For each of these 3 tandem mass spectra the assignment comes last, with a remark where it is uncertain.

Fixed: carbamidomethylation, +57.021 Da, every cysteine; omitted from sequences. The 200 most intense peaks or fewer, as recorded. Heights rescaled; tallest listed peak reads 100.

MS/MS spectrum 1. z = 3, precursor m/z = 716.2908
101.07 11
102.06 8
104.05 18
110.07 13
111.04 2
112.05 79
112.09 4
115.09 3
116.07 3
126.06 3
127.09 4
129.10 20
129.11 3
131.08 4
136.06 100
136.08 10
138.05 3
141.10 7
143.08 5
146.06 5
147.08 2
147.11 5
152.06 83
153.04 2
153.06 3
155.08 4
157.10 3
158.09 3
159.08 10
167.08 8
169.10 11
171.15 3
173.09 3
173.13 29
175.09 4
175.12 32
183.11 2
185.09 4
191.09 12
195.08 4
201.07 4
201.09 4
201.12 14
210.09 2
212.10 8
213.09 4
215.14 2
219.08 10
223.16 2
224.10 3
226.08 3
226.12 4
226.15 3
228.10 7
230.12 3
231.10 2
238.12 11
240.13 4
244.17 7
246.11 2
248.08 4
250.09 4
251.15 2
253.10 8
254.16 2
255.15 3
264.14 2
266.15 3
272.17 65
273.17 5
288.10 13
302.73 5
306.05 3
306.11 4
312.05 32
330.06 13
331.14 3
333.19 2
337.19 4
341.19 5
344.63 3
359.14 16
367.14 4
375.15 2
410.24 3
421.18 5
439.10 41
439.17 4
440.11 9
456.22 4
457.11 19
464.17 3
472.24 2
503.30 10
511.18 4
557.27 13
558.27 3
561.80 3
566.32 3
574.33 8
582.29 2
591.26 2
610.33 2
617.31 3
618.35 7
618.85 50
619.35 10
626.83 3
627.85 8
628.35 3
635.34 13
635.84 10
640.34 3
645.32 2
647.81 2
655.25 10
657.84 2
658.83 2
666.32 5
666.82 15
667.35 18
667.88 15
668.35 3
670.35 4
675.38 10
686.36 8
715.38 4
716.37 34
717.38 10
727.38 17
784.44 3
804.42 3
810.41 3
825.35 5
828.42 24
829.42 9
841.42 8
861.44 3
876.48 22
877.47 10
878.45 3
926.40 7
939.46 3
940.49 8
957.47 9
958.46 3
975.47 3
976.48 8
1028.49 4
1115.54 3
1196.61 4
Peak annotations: y1 (175.12), y3 (333.19), y5 (503.30), y6 (574.33), y7 (675.38), y8 (804.42), y9 (861.44), y10 (975.47), b2 (253.10), y1-NH3 (158.09), y10-H2O (957.47), y10-NH3 (958.46), y13-H3PO4^2 (657.84), b4-H2O (421.18), immonium Q (101.07), immonium E (102.06), immonium H (110.07), immonium R-NH3 (112.09), immonium R (129.11)
What it could be:
1. HDSVGS[Phospho]AQT[Phospho]QNGETAGLSAR selected as M+1 | 30%
2. HDS[Phospho]VGSAQT[Phospho]QNGETAGLSAR selected as M+1 | 25%
Observed mass: 2145.851 Da (M+1 peak)

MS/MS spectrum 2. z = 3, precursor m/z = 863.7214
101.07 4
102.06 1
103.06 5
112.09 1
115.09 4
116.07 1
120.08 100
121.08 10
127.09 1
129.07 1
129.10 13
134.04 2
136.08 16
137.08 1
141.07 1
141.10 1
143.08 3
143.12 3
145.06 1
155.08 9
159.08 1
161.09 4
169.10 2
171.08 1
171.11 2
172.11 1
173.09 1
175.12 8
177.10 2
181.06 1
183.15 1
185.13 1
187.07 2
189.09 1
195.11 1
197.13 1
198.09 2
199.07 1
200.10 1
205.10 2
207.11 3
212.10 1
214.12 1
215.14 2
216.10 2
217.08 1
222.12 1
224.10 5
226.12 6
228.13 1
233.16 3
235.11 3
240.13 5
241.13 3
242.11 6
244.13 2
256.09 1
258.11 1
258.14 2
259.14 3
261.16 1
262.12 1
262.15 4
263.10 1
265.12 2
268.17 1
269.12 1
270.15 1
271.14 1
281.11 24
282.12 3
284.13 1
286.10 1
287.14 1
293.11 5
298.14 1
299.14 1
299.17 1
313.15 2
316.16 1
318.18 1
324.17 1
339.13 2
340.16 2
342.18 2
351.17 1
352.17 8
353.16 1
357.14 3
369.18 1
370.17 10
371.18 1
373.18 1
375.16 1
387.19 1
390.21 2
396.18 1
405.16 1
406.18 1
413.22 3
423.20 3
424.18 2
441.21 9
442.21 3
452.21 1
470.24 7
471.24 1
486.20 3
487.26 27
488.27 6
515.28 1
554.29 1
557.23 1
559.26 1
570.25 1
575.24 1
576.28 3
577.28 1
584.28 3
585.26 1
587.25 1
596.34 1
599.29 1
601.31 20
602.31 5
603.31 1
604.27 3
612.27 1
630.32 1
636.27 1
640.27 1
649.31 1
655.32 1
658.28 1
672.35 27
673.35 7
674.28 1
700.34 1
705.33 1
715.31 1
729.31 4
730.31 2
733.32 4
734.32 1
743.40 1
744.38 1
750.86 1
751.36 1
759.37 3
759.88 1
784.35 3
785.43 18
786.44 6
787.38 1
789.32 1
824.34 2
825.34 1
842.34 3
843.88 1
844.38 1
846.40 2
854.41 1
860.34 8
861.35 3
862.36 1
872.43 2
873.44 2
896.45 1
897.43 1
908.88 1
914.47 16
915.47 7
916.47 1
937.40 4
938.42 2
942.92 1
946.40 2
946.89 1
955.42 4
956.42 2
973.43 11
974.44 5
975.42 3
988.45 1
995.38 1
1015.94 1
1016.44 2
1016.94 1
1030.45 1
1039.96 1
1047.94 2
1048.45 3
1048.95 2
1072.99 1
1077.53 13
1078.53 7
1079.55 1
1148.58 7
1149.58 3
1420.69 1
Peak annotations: y1 (175.12), y2 (262.15), y3 (390.21), y4 (487.26), y4^2 (244.13), y5 (601.31), y6 (672.35), y7 (785.43), y8 (914.47), y9 (1077.53), y10 (1148.58), y13 (1420.69), y14^2 (759.37), b2 (187.07), y3-NH3 (373.18), y4-NH3 (470.24), y5-NH3 (584.28), y6-NH3 (655.32), y8-H2O (896.45), y14-NH3^2 (750.86), y16-H2O^2 (872.43), b3-H3PO4 (256.09), b4-H3PO4 (357.14), b8-H3PO4 (729.31), b9-H3PO4 (860.34), b10-H3PO4 (973.43), a2 (159.08), internal-PGS-H2O (224.10), internal-PGS (242.11), internal-LPG (268.17), internal-SQA-H2O (269.12), internal-SQA (287.14), internal-LAN (299.17), internal-PQS (313.15), internal-NPQ (340.16), internal-PGSQ (370.17), internal-PGSQA (441.21), internal-PGSQAY (604.27), immonium Q (101.07), immonium E (102.06), immonium R-NH3 (112.09), immonium Y (136.08), immonium Y isotope (137.08), internal-PGSQ isotope (371.18), internal-PGSQA isotope (442.21), y4-NH3 isotope (471.24), y4 isotope (488.27), y5 isotope (602.31), y6 isotope (673.35), b8-H3PO4 isotope (730.31), y14-NH3^2 isotope (751.36), y14^2 isotope (759.88), y7 isotope (786.44), b9-H3PO4 isotope (861.35), b9-H3PO4 2nd isotope (862.36), y8 isotope (915.47), b10-H3PO4 isotope (974.44), y9 isotope (1078.53), y9 2nd isotope (1079.55), y10 isotope (1149.58)
What it could be:
1. ADS[Phospho]TLSDGMLPGSQAYELANPQSR selected as M+1 | 35%
2. ADSTLS[Phospho]DGMLPGSQAYELANPQSR selected as M+1 | 35%
3. ADST[Phospho]LSDGMLPGSQAYELANPQSR selected as M+1 | 20%
From protein: WD repeat protein (NCU06039, Q7S4E6) | Residues: 174-197 | Observed mass: 2588.142 Da (M+1 peak)

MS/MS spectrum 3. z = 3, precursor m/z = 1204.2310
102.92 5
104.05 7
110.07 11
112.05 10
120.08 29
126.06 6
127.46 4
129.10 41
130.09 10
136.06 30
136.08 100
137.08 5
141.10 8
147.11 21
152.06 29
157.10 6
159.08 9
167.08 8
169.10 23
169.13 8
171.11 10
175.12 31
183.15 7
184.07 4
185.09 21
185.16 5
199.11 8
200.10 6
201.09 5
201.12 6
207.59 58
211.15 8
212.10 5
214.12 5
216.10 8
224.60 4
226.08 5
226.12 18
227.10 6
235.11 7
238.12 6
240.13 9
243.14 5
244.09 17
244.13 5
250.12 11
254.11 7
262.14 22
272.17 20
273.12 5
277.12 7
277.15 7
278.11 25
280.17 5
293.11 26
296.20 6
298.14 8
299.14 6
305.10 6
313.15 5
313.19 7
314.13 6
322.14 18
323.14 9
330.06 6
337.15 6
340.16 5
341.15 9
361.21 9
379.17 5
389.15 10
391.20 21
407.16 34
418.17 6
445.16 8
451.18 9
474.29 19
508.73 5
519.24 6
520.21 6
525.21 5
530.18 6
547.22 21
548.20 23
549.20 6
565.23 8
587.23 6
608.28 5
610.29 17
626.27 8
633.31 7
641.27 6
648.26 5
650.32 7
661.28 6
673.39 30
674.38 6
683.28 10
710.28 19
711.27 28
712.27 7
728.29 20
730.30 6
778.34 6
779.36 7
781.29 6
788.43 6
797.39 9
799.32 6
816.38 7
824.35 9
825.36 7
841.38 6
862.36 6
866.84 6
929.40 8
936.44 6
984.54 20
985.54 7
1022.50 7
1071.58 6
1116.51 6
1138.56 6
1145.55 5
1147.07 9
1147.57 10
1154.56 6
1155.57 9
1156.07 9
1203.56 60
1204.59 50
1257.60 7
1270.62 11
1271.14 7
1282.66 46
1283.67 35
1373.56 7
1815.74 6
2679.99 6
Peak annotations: y1 (147.11), y2 (262.14), y3 (361.21), y4 (474.29), y6 (673.39), y7 (788.43), y9 (984.54), y10 (1071.58), y12 (1282.66), b2 (159.08), b3 (322.14), b4 (451.18), b5 (565.23), b6 (728.29), b7 (841.38), b10 (1138.56), y1-H2O (129.10), y1-NH3 (130.09), y2-H2O (244.13), y12-NH3^2 (633.31), b5-H2O (547.22), b5-NH3 (548.20), b6-H2O (710.28), b6-NH3 (711.27), b7-NH3 (824.35), b8-H2O (936.44), precursor^3 (1203.56), internal-PNS (299.14), internal-AQL (313.19), internal-YEN-H2O (389.15), internal-NYL (391.20), internal-YEN (407.16), internal-PNSPVD (610.29), immonium H (110.07), immonium Y (136.08), immonium Y isotope (137.08), b5-NH3 isotope (549.20), b6-NH3 isotope (712.27), b7-NH3 isotope (825.36), y9 isotope (985.54), y12 isotope (1283.67)
What it could be:
1. SAYENYLLPSSSPST[Phospho]PSHSQIPNSPVDAQLVDK selected as M+2 | 25%
2. SAYENYLLPSSSPSTPSHS[Phospho]QIPNSPVDAQLVDK selected as M+2 | 20%
3. SAYENYLLPSSS[Phospho]PSTPSHSQIPNSPVDAQLVDK selected as M+2 | 15%
4. SAYENYLLPSSSPSTPS[Phospho]HSQIPNSPVDAQLVDK selected as M+2 | 15%
Observed mass: 3609.671 Da (M+2 peak)

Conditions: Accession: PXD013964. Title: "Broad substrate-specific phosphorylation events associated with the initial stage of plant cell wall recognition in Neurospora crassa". Sample source (organism): Neurospora crassa. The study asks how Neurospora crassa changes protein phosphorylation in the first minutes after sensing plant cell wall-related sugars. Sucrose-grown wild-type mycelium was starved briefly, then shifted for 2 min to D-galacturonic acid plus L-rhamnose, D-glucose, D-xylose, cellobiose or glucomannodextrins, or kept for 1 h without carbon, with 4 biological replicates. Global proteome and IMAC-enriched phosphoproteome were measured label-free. Protein digestion was performed with trypsin. Spectrometer: Q Exactive.